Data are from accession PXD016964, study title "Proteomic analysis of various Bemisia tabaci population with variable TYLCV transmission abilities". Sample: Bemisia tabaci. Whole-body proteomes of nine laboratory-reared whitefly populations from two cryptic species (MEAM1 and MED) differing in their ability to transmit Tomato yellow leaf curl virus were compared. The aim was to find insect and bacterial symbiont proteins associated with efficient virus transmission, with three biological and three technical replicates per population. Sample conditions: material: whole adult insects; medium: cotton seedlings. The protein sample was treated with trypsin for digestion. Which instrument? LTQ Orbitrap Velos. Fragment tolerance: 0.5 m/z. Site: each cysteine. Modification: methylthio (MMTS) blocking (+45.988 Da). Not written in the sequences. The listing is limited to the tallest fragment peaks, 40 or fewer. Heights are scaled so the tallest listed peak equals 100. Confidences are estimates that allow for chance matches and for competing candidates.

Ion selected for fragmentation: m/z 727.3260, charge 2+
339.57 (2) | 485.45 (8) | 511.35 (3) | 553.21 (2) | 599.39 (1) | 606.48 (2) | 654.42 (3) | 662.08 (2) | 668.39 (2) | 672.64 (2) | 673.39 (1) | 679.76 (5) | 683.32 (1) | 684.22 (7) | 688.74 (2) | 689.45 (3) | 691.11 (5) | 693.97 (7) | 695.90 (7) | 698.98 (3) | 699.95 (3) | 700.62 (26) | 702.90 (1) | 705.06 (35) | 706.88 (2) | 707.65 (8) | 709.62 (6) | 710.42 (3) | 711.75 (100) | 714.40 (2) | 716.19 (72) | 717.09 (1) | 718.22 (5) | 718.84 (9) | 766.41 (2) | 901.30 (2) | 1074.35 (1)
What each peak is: p-H2O²⁺ = 718.22 | y5 = 668.39 | y9²⁺ = 606.48 | y4 = 553.21
Ranking:
  NQHSYRDYNEK 90%
Theoretical neutral mass: 1452.6382 Da | Precursor error: -0.5 ppm | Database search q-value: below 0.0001 | Neutral mass: 1452.637 Da | Residues whose order the peaks leave open: N1-Q2, H3-R6, Y8-K11